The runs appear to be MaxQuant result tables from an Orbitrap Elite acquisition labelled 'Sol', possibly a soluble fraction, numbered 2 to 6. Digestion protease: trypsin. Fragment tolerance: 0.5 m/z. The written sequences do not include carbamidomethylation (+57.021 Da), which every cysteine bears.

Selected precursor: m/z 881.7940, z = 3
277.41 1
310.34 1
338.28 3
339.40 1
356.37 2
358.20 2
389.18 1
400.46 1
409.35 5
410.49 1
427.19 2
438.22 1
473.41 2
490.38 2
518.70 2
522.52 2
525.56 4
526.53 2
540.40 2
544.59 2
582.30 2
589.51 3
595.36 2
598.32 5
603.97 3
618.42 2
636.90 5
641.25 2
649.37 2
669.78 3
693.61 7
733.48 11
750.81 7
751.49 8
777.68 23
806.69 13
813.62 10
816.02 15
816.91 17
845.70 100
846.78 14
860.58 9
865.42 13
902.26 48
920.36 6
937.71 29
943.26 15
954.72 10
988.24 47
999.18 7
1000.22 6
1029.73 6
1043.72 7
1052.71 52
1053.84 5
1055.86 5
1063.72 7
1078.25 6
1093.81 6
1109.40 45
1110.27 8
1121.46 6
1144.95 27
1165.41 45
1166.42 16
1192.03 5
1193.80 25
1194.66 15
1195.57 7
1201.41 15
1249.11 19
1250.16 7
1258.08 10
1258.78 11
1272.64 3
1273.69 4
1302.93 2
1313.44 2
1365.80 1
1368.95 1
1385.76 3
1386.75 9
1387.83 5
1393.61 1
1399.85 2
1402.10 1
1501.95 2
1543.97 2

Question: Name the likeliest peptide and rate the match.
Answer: ELLALETALGGQCVERQDVAEITK
Certainty: almost certain

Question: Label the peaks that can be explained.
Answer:
ion	m/z
b3-18	338.28
b3	356.37
b4-18	409.35
b4-18 13C	410.49
b4	427.19
y4	490.38
b5	540.40
a8	813.62
y14^2	816.91
y15^2	845.70
y16^2	902.26
y17^2	937.71
b9	954.72
y18^2	988.24
y19^2	1052.71
y20^2	1109.40
y21^2	1144.95
y22^2	1201.41
y23^2	1258.08

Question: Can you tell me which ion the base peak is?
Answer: The ion y15^2 accounts for m/z 845.70: the last 15 residues (GGQCVERQDVAEITK), charge 2+.

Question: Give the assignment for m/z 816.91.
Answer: It is y14^2 at m/z 816.91: the last 14 residues (GQCVERQDVAEITK), charge 2+.

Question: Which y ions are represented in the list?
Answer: y4, y14, y15, y16, y17, y18, y19, y20, y21, y22 and y23.

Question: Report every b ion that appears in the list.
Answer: b3, b4, b5 and b9.